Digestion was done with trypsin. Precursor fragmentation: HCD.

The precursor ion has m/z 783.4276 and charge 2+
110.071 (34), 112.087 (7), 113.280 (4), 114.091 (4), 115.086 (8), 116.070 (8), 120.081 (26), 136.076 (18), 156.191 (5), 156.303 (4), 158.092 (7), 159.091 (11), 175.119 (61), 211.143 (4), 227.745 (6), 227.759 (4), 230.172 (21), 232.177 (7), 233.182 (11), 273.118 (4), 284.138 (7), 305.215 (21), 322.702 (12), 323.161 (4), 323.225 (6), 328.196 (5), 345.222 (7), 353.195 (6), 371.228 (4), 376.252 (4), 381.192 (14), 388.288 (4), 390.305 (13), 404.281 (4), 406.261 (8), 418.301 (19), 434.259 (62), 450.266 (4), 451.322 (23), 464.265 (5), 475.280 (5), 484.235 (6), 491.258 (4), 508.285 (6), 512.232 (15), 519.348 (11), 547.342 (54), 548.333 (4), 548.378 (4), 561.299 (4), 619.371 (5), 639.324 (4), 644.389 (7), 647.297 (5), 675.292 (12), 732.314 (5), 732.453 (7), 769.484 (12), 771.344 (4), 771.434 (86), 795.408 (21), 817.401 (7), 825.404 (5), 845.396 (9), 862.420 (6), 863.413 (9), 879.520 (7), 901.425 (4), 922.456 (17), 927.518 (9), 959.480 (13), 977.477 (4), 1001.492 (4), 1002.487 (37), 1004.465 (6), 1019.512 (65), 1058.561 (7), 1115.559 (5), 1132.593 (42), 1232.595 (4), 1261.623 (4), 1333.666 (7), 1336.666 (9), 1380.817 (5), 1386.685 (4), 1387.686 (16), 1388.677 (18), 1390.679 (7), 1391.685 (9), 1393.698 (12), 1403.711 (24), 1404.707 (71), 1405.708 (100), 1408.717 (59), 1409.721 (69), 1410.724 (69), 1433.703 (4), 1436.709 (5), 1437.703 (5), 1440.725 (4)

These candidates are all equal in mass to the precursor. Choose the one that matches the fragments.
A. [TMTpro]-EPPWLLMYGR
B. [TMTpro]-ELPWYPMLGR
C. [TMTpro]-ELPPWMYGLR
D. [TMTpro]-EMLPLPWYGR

Select C ([TMTpro]-ELPPWMYGLR). Matched ions (b and y): 5 for A, 8 for B, 13 for C and 3 for D.

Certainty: 99%
Ion assignments:
- y_1 +R, 175.119
- y_3 +GL, 345.222
- y_4 +Y, 508.285
- y_5 +M, 639.324
- y_6 +W, 825.404
- y_7 +P, 922.456
- y_8 +P, 1019.512
- y_9 +L, 1132.593
- b_1 +[TMTpro]-E, 434.259
- b_2 +L, 547.342
- b_3 +P, 644.389
- b_5 +PW, 927.518
- b_6 +M, 1058.561
- y_1-NH3, 158.092
- y_3-NH3, 328.196
- y_4-NH3, 491.258
- y_8-NH3, 1002.487
- y_9-NH3, 1115.559
- a_1, 406.261
- a_2, 519.348
- int(PPW), 381.192
- int(PPWM), 512.232
- int(PPWMY), 675.292
- int(PPWMYG), 732.314
- imm. R-NH3, 112.087
- imm. Y, 136.076
- imm. W, 159.091
- tag ion, 305.215